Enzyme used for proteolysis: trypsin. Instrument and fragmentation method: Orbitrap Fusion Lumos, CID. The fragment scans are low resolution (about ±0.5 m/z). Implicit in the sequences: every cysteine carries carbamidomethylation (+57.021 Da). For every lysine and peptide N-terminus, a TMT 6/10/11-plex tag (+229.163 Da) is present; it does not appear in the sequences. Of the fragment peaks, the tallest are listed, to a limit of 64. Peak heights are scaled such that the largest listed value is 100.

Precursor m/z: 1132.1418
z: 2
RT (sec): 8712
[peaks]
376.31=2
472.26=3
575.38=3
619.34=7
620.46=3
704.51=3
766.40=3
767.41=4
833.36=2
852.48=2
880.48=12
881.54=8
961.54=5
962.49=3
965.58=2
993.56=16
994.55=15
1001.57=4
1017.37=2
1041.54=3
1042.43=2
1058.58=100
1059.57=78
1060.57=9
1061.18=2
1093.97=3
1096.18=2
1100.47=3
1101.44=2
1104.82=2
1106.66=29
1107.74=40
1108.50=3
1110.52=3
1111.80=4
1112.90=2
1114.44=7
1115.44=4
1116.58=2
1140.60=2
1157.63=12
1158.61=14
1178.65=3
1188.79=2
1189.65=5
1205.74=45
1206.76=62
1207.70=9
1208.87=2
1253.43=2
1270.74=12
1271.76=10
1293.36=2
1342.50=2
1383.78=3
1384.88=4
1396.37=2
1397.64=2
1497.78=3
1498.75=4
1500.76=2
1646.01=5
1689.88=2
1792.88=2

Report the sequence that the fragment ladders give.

The precursor at m/z 1132.1418, charge 2+, has a neutral mass of 2262.269 Da.

Series: y; read from: C-terminus; start: water plus a proton (19.018):
y1 376.31: +357.29 = K(+229.16)
y3 575.38: +199.07 = a gap that could be A + Q
y4 704.51: +129.13 = E
y5 833.36: +128.85 = E
y? 961.54: +128.18 = a gap that could be Q, or A + G
y? 1058.58: +97.04 = P
y? 1157.63: +99.05 = V
y? 1270.74: +113.11 = L/I
y? 1383.78: +113.04 = L/I
y? 1497.78: +114.00 = N
Beyond the last y ion, up to the whole peptide (MH+): 765.50 = an unread stretch

b ladder (N-terminus first), start = proton (1.007):
b2 472.26: +471.25 = a gap that could be E + L/I, or N + Q, after taking off the terminal +229.16
b3 619.34: +147.08 = F
b4 766.40: +147.06 = F
b5 880.48: +114.08 = N
b6 993.56: +113.08 = L/I
b7 1106.66: +113.10 = L/I
b8 1205.74: +99.08 = V

The steps fix <471.25>FFNLLVP<128.18>EE<199.07>K, where a mass stands for residues that they leave open. Leu and Ile weigh the same, so both are written L.

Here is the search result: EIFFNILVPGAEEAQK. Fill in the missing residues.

The gap of 471.25 is [TMT6plex]-EI, calculated 471.290.
The gap of 128.18 is GA, calculated 128.059.
The gap of 199.07 is AQ, calculated 199.096.
The peptide's calculated mass is 2262.267 Da.

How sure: confident, 99%
What each peak is: 376.31 y1, 472.26 b2, 575.38 y3, 619.34 b3, 620.46 b3 M+1, 704.51 y4, 766.40 b4, 833.36 y5, 852.48 a5, 880.48 b5, 881.54 b5 M+1, 961.54 y7, 962.49 y7 M+1, 965.58 a6, 993.56 b6, 1041.54 y8-NH3, 1042.43 y8-NH3 M+1, 1058.58 y8, 1059.57 y8 M+1, 1106.66 b7, 1140.60 y9-NH3, 1157.63 y9, 1188.79 b8-NH3, 1205.74 b8, 1270.74 y10, 1271.76 y10 M+1, 1383.78 y11, 1497.78 y12